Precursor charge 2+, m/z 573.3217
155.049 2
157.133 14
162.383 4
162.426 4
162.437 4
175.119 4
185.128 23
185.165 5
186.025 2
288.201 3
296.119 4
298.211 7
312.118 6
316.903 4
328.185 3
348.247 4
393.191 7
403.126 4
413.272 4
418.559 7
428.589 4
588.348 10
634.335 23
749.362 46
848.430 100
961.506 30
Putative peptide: ALIVDQLSMR [very high]
PTMs: none
Elemental formula: C49H88N14O15S
Theoretical neutral mass: 1144.6274 Da
Precursor mass error: +1.2 ppm
Intensity explained: 78%
Bonds covered: 6 of 9
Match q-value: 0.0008
Neutral mass: 1144.629 Da
Fragment matches: y1 175.119, y3 393.191, y5 634.335, y6 749.362, y7 848.430, y8 961.506, b2 185.128, b3 298.211, a2 157.133, int. IVD 328.185

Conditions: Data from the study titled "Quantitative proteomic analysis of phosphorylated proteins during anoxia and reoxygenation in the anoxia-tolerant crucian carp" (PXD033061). The analysed material came from Carassius carassius. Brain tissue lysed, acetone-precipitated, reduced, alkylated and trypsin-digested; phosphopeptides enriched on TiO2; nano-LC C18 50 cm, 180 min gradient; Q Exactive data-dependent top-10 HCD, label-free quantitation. The sample: material: brain; extract: phosphopeptides (TiO2 enrichment). Proteolysis was carried out with trypsin. Recorded on Q Exactive.